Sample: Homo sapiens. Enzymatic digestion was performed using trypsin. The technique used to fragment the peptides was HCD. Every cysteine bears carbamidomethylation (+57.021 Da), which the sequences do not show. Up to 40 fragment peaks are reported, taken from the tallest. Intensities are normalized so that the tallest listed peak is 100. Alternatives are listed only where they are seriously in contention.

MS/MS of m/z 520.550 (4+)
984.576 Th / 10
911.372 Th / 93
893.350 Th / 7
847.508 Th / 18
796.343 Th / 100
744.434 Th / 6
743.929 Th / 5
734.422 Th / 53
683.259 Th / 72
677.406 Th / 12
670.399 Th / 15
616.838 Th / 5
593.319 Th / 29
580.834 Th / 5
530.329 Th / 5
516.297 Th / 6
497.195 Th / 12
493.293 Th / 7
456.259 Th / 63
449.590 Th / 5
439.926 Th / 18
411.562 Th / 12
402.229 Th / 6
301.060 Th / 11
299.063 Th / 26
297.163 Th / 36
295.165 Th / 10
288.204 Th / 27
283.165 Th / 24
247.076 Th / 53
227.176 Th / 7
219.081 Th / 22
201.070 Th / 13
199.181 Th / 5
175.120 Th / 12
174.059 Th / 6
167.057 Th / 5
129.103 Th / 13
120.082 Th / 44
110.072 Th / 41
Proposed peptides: {"RLADHFGGKLHLGFIEIR": "70%", "RLADHFGGKLHLGFIQ[+0.9840]IR": "20%"}
Peak identities, taking the likeliest candidate: 110.072 (imm. H) | 120.082 (imm. F) | 175.120 (y(1)) | 288.204 (y(2)) | 297.163 (b(5)++) | 411.562 (b(11)+++) | 456.259 (b(4)) | 516.297 (precursor-NH3++++) | 530.329 (y(4)) | 593.319 (b(5)) | 616.838 (b(11)++) | 670.399 (y(12)++) | 677.406 (y(5)) | 734.422 (y(6)) | 743.929 (y(13)++) | 744.434 (y(13)++ M+1) | 847.508 (y(7)) | 984.576 (y(8))